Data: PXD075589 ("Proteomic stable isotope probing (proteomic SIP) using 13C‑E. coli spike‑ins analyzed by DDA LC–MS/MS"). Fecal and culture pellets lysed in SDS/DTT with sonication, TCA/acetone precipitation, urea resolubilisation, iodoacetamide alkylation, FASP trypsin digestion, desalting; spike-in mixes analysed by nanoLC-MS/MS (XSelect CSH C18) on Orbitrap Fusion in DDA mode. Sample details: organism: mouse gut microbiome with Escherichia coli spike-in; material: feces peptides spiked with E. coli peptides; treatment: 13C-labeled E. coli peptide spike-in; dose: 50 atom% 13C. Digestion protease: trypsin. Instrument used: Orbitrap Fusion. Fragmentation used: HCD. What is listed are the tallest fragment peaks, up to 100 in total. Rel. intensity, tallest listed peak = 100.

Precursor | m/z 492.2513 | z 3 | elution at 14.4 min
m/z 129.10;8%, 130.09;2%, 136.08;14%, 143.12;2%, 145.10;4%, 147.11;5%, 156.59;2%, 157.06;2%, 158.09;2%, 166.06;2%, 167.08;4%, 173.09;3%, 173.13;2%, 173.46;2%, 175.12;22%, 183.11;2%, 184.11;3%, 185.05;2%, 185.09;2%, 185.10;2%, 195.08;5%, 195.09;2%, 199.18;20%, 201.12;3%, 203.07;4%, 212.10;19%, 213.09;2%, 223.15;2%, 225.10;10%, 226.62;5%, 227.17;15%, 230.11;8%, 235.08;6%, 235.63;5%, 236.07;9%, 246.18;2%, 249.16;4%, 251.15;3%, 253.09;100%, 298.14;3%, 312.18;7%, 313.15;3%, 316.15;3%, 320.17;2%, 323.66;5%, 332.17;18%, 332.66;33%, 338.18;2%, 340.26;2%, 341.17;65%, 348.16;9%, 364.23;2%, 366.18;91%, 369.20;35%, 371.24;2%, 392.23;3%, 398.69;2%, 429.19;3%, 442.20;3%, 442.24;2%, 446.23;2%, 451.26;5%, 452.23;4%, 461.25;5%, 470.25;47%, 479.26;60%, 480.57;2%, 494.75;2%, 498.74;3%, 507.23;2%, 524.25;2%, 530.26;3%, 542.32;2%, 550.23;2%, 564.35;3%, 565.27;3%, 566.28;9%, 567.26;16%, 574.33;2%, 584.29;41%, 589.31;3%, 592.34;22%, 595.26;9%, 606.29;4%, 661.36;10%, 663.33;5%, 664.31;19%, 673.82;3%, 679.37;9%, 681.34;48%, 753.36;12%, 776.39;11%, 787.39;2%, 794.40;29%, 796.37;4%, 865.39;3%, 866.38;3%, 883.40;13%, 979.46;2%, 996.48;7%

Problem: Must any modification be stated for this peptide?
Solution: No, none.

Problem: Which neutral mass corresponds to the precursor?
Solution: It is 1473.732 Da, since (m/z − 1.00728) × 3 gives that value.

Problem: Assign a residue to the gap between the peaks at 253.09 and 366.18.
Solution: The gap comes to 113.09. The residue that fits is leucine or isoleucine (L/I), residue mass 113.08.

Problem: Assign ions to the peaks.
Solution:
253.09: b2+
366.18: b3+
341.17: y6++
479.26: b4+
681.34: y6+
470.25: y4+
584.29: y5+
369.20: y3+
332.66: y6-NH3++
794.40: b7+
592.34: b5+
175.12: y1+
199.18: II-CO internal
212.10: PN internal
664.31: y6-NH3+
332.17: y6-H2O++
567.26: y5-NH3+
227.17: II internal
883.40: y8+
776.39: b7-H2O+
225.10: a2+
661.36: b6-H2O+
348.16: b3-H2O+
566.28: y5-H2O+
679.37: b6+
996.48: y9+
312.18: y2+
235.08: b2-H2O+
461.25: b4-H2O+
663.33: y6-H2O+
226.62: y4-H2O++
235.63: y4++
451.26: a4+
796.37: y7+
452.23: y4-H2O+
203.07: SD internal
184.11: PN-CO internal
498.74: y9++
564.35: a5+
313.15: PNT internal
201.12: LS internal
866.38: y8-NH3+
298.14: LSD-H2O internal
251.15: HI internal
316.15: LSD internal
865.39: y8-H2O+
442.20: y8++
398.69: y7++
338.18: a3+
173.13: LS-CO internal
158.09: y1-NH3+
183.11: LS-H2O internal
185.10: y3++
223.15: HI-CO internal
185.05: SD-H2O internal
507.23: PNTGH internal
574.33: b5-H2O+
185.09: DP-CO internal
446.23: b8++
340.26: IIL internal
213.09: DP internal
195.09: GH internal
156.59: y2++
364.23: HII internal
979.46: y9-NH3+

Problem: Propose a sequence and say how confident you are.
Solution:
* DHIILSDPNTGHR (confidence 99%)

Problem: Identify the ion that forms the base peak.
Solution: Identity of m/z 253.09: b2+ - the first 2 residues (DH), charge 1+.

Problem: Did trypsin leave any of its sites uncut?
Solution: No.

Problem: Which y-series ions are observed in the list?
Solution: y1, y2, y3, y4, y5, y6, y7, y8 and y9.